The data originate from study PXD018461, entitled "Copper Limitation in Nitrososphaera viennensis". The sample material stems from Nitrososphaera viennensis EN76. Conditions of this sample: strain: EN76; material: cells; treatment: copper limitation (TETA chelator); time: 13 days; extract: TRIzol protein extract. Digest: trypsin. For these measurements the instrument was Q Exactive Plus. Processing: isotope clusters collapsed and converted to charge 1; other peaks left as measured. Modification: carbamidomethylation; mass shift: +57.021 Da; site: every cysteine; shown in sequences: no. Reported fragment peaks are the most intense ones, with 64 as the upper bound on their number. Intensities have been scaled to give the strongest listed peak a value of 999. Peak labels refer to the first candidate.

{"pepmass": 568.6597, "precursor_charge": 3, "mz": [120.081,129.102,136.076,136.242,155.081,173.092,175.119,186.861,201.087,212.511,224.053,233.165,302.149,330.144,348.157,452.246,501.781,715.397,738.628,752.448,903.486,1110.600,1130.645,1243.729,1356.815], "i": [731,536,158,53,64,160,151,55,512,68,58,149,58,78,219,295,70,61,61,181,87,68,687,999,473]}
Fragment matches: 120.081 immonium F | 173.092 a2 | 175.119 y1 | 201.087 b2 | 330.144 b3-H2O | 348.157 b3 | 452.246 y7++ | 501.781 y8++ | 752.448 y12++ | 903.486 y7 | 1130.645 y9 | 1243.729 y10 | 1356.815 y11
Ranking:
- EAFLLKVPCITTRR [99%]
Modifications: only the fixed ones
Formula: C76H130N22O20S
Share of listed intensity explained: 77%
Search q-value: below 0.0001
Protein: UDP-N-acetylglucosamine 2-epimerase (NVIE_008910, A0A060HEM0)
Location: 289-302
Organism: Nitrososphaera viennensis
Observed mass: 1702.957 Da
Residues the ladder does not order: E1-A2, P8-R13